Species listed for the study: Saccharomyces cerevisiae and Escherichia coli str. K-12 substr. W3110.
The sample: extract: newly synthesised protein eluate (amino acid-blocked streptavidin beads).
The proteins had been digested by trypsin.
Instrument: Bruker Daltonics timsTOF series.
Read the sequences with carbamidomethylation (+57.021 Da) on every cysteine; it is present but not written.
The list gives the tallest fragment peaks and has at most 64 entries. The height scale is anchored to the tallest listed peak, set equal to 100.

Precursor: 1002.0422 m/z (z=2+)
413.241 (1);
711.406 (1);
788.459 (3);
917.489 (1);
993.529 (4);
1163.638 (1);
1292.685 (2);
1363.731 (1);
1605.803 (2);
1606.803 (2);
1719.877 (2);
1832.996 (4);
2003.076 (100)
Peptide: VALIENAEFVEGSDKLLR
Chance of being right: 0.90
Monoisotopic mass: 2002.0735 Da | Explained intensity: 98% | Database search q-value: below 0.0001 | Protein's organism: Escherichia coli | Observed mass: 2002.070 Da
What each peak is: 2003.076: parent | 993.529: parent-17^2+ | 1832.996: y16 | 788.459: y7 | 1719.877: y15 | 1606.803: y14 | 1292.685: y11 | 1163.638: y10 | 711.406: b7 | 1363.731: y12 | 917.489: y8